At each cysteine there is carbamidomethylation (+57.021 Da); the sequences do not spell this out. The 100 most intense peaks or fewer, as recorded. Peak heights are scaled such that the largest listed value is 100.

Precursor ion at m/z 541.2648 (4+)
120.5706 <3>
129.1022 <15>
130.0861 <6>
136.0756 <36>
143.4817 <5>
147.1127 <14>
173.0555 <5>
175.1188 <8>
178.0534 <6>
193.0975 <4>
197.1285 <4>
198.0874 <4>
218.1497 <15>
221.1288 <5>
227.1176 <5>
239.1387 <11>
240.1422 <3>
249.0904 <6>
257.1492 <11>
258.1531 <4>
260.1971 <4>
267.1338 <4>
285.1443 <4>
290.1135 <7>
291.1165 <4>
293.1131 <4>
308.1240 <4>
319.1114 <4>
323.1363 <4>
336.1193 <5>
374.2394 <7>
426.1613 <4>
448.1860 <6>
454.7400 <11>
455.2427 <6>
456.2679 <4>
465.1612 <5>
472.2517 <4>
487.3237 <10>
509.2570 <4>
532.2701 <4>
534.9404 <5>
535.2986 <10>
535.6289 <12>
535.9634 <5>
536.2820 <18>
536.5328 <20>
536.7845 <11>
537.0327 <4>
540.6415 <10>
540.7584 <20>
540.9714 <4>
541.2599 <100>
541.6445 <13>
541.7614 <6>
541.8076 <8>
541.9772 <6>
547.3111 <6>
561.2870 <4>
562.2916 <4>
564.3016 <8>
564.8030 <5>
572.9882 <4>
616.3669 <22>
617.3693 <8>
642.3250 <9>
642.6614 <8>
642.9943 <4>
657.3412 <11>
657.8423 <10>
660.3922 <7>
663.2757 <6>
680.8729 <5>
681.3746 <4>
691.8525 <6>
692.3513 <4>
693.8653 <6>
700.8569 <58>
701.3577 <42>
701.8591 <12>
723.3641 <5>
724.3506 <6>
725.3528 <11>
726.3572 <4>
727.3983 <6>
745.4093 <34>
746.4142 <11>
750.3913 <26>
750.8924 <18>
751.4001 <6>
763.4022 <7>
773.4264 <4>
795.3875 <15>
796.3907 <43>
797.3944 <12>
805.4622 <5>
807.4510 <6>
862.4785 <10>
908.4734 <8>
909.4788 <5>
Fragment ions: 175.1188 [y1 +R], 564.3016 [y8²⁺], 657.3412 [y9²⁺ +W], 700.8569 [y10²⁺ +S], 750.3913 [y11²⁺ +V], 249.0904 [b2 +M(+15.99)T], 448.1860 [b4 +AQ], 663.2757 [b6 +SQ], 691.8525 [y10-H2O²⁺], 136.0756 [imm(Y)], 564.8030 [y8²⁺ 13C], 657.8423 [y9²⁺ 13C], 692.3513 [y10-H2O²⁺ 13C], 701.3577 [y10²⁺ 13C], 701.8591 [y10²⁺ 13C2], 750.8924 [y11²⁺ 13C], 751.4001 [y11²⁺ 13C2]
ID: M(+15.99)TAQSQVSWAHPEYIK(+114.03)R, 0.45

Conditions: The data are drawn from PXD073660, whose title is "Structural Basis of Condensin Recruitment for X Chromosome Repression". Sample species: Caenorhabditis elegans. The study asks how the C. elegans dosage compensation condensin IDC is recruited to the X chromosomes and identifies SDC-3 as an adaptor binding the DPY-27 elbow. Purified recombinant condensin IDC subcomplexes and SDC-3 fragments were cross-linked with BS3 and analysed by cross-linking mass spectrometry to support cryo-EM structural modelling. The sample: treatment: BS3 cross-linking; dose: 0.5 mM BS3; extract: in-gel trypsin digest of cross-linked bands. The digestion used trypsin. Instrument | Orbitrap Ascend.